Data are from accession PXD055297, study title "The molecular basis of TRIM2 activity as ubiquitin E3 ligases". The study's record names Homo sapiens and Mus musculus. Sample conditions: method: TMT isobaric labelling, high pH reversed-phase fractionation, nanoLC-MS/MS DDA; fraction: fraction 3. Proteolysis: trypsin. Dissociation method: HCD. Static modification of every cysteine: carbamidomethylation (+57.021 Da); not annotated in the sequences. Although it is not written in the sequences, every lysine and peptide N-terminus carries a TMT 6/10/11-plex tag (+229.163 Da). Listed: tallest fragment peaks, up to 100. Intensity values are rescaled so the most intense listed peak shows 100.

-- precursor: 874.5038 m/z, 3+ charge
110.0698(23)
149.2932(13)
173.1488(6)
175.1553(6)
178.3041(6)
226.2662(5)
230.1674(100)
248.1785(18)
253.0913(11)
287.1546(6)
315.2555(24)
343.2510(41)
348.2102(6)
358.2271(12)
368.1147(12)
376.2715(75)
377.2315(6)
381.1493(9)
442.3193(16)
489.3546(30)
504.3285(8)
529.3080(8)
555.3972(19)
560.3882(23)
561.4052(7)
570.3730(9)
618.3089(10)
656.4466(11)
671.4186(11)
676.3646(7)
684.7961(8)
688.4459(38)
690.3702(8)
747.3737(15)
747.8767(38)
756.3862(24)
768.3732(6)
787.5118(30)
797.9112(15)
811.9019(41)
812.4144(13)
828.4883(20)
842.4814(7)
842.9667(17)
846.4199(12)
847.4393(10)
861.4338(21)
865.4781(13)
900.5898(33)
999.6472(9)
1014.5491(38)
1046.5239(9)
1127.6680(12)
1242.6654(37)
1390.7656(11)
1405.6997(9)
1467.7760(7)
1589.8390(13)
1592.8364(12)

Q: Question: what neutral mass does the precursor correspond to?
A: 2620.490 Da [(m/z − 1.00728) × 3].

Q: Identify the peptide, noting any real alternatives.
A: IVITGDADIDHDQVLVQAIK
Certainty: 0.99
Close rivals: nothing close

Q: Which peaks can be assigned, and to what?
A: 376.2715 = y1, 489.3546 = y2, 560.3882 = y3, 688.4459 = y4, 787.5118 = y5, 900.5898 = y6, 999.6472 = y7, 343.2510 = b1, 442.3193 = b2, 555.3972 = b3, 656.4466 = b4, 828.4883 = b6, 1014.5491 = b8, 1242.6654 = b10, 690.3702 = b11++, 747.8767 = b12++, 811.9019 = b13++, 861.4338 = b14++, 671.4186 = y4-NH3, 315.2555 = a1, 253.0913 = internal-DH, 368.1147 = internal-DHD, 381.1493 = internal-HDQ, 110.0698 = Imm-H, 230.1674 = cleaved tag